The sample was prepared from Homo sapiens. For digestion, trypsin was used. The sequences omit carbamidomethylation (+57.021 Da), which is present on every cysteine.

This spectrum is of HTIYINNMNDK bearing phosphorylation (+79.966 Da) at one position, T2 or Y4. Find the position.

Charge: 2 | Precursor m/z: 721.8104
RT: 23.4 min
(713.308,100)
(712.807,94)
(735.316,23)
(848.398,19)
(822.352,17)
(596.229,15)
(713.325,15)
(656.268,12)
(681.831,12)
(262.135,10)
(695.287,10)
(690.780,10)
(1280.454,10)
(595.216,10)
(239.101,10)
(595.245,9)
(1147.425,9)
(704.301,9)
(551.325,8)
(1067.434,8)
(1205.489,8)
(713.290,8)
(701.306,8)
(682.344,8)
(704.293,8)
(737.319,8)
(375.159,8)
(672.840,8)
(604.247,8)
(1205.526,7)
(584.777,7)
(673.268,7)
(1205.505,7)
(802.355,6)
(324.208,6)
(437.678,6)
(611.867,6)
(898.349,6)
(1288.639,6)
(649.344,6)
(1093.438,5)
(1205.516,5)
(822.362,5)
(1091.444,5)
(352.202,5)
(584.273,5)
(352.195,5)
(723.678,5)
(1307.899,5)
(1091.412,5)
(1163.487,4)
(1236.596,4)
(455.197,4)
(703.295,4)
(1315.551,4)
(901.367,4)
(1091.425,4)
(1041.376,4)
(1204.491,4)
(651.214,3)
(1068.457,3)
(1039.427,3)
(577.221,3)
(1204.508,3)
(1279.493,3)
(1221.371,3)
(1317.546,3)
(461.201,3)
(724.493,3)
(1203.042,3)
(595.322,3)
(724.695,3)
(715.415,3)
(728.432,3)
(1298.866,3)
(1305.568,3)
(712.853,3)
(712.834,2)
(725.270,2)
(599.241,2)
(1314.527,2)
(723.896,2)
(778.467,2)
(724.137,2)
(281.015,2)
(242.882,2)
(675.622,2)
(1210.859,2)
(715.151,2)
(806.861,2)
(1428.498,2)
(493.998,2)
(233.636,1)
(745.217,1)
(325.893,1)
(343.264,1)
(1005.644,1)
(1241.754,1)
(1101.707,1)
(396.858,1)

It is Y4, and not T2, that fits b3 at 352.195, y8 at 1091.425 and y9 at 1204.508. The site is Y4, and the peptide is written HTIY(ph)INNMNDK.

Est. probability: 99%
Explained peaks:
262.135: y2
735.316: y6
848.398: y7
1091.425: y8
1204.508: y9
1305.568: y10
352.195: b3
595.216: b4
822.352: b6
1067.434: b8
604.247: y5-NH3
577.221: b4-H2O
1163.487: b9-H2O
1279.493: b10-NH3
324.208: a3
712.807: prec-H2O 2+
713.290: prec-NH3 2+